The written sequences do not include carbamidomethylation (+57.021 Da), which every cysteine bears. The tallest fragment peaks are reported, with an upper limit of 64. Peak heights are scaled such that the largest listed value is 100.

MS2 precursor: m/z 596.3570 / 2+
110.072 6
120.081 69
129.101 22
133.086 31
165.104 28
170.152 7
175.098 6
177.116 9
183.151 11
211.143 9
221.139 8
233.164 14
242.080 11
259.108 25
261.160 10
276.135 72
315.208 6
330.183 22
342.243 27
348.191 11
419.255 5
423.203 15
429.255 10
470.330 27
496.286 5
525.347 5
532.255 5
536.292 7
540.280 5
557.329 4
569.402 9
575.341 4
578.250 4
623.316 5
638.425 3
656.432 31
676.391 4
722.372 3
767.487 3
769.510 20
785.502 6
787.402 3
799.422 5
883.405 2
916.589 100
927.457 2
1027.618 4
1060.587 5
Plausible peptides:
  FQFLSVKPLL [0.90]
Modified residues: none | Chemical formula: C60H94N12O13 | Calculated mass: 1190.7063 Da | Mass error: -5.8 ppm | Explained intensity: 68% | Backbone bonds with an ion: 6 of 9 | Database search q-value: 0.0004 | Neutral mass: 1190.699 Da | Peptide ends: one end was not made by the enzyme | Stretches of unproven order: F1-Q2, P8-L10
Labelled peaks:
y3	342.243
y4	470.330
y5	569.402
y6	656.432
y7	769.510
y8	916.589
b2	276.135
b3	423.203
b4	536.292
b5	623.316
y6-H2O	638.425
y9-NH3	1027.618
b2-NH3	259.108
internal-PL	211.143
internal-FL-CO	233.164
internal-FL	261.160
internal-FLS-H2O	330.183
internal-FLS	348.191
F immonium	120.081

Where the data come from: The study asks how after-ripening, which reduces grain dormancy, changes phosphosignaling in barley embryos during water imbibition. Freshly harvested and after-ripened half-grains were imbibed for 0, 1, 3 and 10 h, and the phosphoproteomes of the dissected embryos were compared. Conditions of this sample: organism: Hordeum vulgare; strain: Golden Promise; material: embryo; extract: phosphopeptide enrichment (HAMMOC, titania). Digestion: trypsin. Which instrument? TripleTOF 5600.